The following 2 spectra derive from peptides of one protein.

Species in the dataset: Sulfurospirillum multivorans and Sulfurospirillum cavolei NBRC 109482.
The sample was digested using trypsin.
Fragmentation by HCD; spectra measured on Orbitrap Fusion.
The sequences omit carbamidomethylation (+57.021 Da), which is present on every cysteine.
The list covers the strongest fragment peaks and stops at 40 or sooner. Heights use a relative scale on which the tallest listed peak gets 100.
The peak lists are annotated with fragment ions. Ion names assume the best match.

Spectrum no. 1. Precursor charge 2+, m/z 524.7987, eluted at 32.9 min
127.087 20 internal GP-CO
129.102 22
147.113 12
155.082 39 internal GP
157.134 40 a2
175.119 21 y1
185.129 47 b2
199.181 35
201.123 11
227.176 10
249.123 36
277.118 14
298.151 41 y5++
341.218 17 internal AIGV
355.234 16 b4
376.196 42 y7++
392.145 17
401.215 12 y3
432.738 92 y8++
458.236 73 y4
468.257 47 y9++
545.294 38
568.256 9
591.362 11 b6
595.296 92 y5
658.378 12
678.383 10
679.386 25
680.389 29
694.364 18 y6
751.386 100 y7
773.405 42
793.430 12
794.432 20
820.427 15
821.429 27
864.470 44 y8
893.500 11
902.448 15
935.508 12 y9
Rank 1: LAIGVHGPER [secure, 99%]

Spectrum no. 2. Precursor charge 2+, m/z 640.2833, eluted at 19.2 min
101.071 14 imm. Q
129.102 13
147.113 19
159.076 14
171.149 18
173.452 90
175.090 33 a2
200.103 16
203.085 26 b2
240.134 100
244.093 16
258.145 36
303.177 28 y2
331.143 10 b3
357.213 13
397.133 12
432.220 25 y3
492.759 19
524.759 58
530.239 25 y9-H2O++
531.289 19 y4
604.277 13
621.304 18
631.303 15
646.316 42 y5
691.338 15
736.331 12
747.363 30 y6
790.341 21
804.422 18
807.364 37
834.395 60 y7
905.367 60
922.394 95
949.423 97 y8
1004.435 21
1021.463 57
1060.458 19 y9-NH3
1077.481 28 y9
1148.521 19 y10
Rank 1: MAQDSTDVEQR [secure, 99%]

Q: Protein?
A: YkgG-like protein (SMUL_1317, A0AA86DXW8, Sulfurospirillum multivorans).

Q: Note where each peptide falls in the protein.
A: MAQDSTDVEQR (99-109), LAIGVHGPER (162-171).

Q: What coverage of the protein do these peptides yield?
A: 21/187 residues (11%).